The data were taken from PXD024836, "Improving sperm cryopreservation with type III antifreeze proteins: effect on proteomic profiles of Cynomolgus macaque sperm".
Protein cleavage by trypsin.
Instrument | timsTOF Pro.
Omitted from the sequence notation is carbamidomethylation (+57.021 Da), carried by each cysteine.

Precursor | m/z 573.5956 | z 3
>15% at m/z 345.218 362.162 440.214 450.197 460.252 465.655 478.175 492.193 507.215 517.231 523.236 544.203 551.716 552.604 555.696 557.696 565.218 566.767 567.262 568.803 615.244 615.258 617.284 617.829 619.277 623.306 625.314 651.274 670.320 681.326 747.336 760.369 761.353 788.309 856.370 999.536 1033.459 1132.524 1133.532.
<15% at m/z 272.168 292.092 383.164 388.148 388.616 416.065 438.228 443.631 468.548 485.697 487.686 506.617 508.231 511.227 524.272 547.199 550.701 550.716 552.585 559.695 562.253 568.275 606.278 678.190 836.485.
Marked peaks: 345.218 (y3), 460.252 (y4), 623.306 (y5), 760.369 (y6), 1033.459 (y9), 517.231 (y9++), 1132.524 (y10), 566.767 (y10++), 606.278 (y5-NH3), 508.231 (y9-H2O++), 1133.532 (y10 13C)
Proposed peptide: M[Oxidation]DPNIVGSEHYDVAR
Match confidence: 85%
Other contenders: other (15%)
Monoisotopic mass: 1717.7730 Da
Matched intensity: 29%
Bond coverage: 6 of 14
Neutral mass: 1717.765 Da
Stretches of unproven order: M1-I5, G7-E9, V13-R15